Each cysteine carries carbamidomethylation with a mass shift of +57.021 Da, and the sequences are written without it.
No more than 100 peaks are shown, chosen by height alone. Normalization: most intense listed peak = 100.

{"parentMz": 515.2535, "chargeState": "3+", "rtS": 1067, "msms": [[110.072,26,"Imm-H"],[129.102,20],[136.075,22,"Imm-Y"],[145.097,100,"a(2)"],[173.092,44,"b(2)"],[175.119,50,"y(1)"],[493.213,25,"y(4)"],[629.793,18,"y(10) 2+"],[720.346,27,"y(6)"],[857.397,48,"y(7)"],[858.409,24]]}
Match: TAITYHHQVGTCR, probability 99%
Chemical formula: C65H102N22O20S | Calculated mass: 1542.7361 Da | Precursor error: +1.6 ppm | Matched intensity: 89% | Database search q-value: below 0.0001 | Residues the ladder does not order: T1-A2, T4-H6, Q8-V9, G10-C12

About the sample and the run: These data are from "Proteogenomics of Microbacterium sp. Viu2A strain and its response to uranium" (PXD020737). In terms of species, the sample is from Microbacterium sp. Conditions of this sample: strain: Viu2A. For digestion, trypsin was used. Measured on Q Exactive HF.